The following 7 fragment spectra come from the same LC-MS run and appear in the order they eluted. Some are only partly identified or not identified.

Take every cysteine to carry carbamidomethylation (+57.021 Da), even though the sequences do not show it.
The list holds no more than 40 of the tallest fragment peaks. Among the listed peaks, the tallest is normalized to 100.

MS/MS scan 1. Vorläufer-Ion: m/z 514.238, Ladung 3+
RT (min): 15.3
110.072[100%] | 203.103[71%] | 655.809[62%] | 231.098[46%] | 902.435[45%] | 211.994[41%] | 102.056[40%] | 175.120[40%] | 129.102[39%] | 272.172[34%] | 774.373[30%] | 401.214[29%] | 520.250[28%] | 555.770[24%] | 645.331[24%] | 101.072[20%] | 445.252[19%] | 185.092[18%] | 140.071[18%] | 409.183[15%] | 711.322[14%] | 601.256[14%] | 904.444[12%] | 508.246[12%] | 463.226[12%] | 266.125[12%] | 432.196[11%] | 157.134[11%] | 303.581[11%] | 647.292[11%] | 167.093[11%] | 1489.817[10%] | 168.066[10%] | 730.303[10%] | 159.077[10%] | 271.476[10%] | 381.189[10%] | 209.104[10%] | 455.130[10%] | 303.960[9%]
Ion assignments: 175.120: y1 | 445.252: y4 | 645.331: y6 | 774.373: y7 | 902.435: y8 | 520.250: y9^2 | 555.770: y10^2 | 655.809: y12^2 | 231.098: b2 | 647.292: y12-17^2 | 711.322: y13-18^2 | 203.103: a2 | 209.104: AH internal | 266.125: HQ internal | 409.183: AEAH internal | 101.072: immonium Q | 102.056: immonium E | 110.072: immonium H
Possible sequences:
1) TEAEAHQEAEAQAR [secure, 99%]
Modified residues: none; Calculated mass: 1539.6914 Da; Stretches of unproven order: T1-E2, A3-E4, A9-E10, A11-A13

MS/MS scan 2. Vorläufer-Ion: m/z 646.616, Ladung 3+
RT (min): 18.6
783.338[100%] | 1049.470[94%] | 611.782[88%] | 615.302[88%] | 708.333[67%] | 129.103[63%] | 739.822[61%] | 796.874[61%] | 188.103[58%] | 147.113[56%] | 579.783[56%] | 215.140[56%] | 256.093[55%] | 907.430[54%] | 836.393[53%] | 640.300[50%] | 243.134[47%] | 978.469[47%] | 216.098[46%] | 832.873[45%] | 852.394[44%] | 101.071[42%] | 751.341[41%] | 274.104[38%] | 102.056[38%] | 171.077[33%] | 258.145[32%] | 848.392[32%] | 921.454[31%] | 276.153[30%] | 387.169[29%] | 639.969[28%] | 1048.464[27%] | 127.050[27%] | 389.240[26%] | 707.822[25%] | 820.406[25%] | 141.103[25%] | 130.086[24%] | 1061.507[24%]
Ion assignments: 147.113: y1 | 739.822: y14^2 | 783.338: y15^2 | 832.873: y16^2 | 274.104: b3 | 129.103: y1-18 | 130.086: y1-17 | 707.822: y14-64^2 | 751.341: y15-64^2 | 127.050: b2-18 | 256.093: b3-18 | 102.056: immonium E
Possible sequences:
1) GSEVSPRPGSCSM[+15.9949]GPSSDK [uncertain, 60%]
Probable second peptide in the scan: APM[+15.9949]AAQGM[+15.9949]VETR (2+), giving 387.169: b4 | 708.333: y6 | 836.393: y7 | 907.430: y8 | 978.469: y9

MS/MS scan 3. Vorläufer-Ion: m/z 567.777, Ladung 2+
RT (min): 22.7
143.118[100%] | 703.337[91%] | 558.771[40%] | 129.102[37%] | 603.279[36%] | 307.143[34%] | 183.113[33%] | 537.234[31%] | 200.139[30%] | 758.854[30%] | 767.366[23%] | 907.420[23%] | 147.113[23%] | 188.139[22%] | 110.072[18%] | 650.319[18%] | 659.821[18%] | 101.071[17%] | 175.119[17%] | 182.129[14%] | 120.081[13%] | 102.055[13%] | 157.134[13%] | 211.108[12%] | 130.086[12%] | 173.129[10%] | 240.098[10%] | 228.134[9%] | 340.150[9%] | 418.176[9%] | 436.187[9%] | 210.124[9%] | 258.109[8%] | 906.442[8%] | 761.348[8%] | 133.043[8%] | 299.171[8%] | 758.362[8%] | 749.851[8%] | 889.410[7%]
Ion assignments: 147.113: y1 | 307.143: y2 | 436.187: y3 | 537.234: y4 | 650.319: y5 | 907.420: y7 | 228.134: b2 | 129.102: y1-18 | 130.086: y1-17 | 418.176: y3-18 | 761.348: y6-17 | 889.410: y7-18 | 210.124: b2-18 | 211.108: b2-17 | 340.150: b3-17 | 101.071: a1 | 200.139: a2 | 558.771: precursor-18^2 | 102.055: immonium E | 133.043: immonium C(cam)
Possible sequences:
1) QVEQLTECK [secure, 99%]
Modified residues: only the fixed ones; Calculated mass: 1133.5387 Da; Stretches of unproven order: Q1-V2, E3-Q4

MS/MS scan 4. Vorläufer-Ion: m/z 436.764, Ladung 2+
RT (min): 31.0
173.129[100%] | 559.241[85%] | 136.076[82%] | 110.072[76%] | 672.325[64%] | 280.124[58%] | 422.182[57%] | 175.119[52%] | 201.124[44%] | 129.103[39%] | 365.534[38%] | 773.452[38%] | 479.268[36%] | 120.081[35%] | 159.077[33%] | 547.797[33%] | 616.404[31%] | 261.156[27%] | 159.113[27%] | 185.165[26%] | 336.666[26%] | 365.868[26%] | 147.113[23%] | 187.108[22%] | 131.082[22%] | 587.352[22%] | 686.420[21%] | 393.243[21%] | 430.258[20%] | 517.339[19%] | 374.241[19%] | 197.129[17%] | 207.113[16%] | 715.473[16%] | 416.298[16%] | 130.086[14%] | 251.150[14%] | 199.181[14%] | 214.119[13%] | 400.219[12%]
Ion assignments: 147.113: y1 | 261.156: y2 | 374.241: y3 | 587.352: y5 | 686.420: y6 | 773.452: y7 | 187.108: b2 | 400.219: b4 | 129.103: y1-18 | 130.086: y1-17 | 159.113: a2
Possible sequences:
1) VSVNVLNK [secure, 99%]
Modified residues: none; Calculated mass: 871.5127 Da; Stretches of unproven order: none

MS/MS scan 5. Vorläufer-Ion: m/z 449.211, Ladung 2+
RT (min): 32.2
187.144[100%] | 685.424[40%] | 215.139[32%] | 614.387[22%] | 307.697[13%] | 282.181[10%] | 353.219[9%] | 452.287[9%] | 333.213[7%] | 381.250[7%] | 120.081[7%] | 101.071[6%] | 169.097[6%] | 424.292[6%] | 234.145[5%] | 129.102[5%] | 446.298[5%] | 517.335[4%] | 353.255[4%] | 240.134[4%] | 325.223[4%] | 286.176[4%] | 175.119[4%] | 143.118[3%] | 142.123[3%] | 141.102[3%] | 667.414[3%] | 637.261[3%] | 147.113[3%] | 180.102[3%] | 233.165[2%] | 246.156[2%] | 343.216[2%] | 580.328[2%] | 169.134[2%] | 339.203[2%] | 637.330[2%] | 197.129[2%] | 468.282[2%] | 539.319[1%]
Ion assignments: 175.119: y1 | 637.261: y5 | 233.165: a2 | 120.081: immonium F
Possible sequences:
1) FIDDTMR [probable, 90%]
Modified residues: none; Calculated mass: 896.4062 Da; Stretches of unproven order: F1-I2, D3-M6

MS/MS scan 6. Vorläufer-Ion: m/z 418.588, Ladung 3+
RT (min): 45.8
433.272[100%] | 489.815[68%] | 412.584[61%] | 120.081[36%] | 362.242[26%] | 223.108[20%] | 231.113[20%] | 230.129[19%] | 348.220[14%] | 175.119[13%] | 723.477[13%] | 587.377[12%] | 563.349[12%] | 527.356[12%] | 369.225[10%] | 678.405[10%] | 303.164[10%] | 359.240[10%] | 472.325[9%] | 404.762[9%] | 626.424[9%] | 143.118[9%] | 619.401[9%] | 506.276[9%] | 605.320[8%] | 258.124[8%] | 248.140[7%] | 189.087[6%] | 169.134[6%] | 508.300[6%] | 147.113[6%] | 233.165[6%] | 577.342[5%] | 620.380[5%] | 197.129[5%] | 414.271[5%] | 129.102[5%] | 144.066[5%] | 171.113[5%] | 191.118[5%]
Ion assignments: 175.119: y1 | 369.225: y3 | 348.220: y6^2 | 404.762: y7^2 | 433.272: y8^2 | 489.815: y9^2 | 563.349: y10^2 | 508.300: y4-17 | 678.405: y6-17 | 258.124: b2-18 | 248.140: a2 | 412.584: precursor-18^3 | 143.118: LG-28 internal | 171.113: LG internal | 120.081: immonium F
Possible sequences:
1) QFLGLGIRPPR [secure, 99%]
Modified residues: none; Calculated mass: 1252.7404 Da; Stretches of unproven order: G6-R8

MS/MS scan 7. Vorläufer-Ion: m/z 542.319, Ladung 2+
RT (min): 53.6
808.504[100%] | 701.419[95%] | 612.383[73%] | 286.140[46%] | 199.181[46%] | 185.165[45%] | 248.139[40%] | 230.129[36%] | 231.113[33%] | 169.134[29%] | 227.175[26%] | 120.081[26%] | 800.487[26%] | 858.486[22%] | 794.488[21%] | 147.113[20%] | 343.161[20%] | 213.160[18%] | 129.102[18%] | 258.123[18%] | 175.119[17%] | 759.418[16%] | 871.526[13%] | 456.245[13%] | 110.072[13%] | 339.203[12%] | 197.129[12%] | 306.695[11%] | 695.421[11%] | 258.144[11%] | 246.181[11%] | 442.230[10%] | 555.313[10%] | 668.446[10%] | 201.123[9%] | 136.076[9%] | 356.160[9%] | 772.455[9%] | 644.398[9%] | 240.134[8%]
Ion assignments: 175.119: y1 | 612.383: y5 | 306.695: y5^2 | 808.504: y7 | 258.123: b2-18 | 356.160: b3-17 | 248.139: a2 | 120.081: immonium F
Possible sequences:
1) QFPVPLINR [probable, 90%]
Modified residues: none; Calculated mass: 1082.6237 Da; Stretches of unproven order: Q1-F2, P3-V4, P5-N8
Probable second peptide in the scan: GDLVGGLDIVK (2+), giving 147.113: y1 | 246.181: y2 | 286.140: b3 | 442.230: b5 | 644.398: y6 | 701.419: y7 | 800.487: y8

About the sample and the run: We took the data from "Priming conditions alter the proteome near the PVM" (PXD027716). Taxonomy: Mus musculus. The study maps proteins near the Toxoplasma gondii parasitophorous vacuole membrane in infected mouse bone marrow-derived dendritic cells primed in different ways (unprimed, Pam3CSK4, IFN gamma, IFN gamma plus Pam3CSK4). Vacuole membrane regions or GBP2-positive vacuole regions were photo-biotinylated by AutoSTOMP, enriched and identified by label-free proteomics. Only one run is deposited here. Recorded for this sample: strain: T. gondii ME49 expressing GFP and luciferase; material: bone marrow-derived dendritic cells; treatment: Toxoplasma gondii infection; time: 2 h post-infection. Digested with trypsin. Fragmentation by HCD; spectra measured on Q Exactive HF.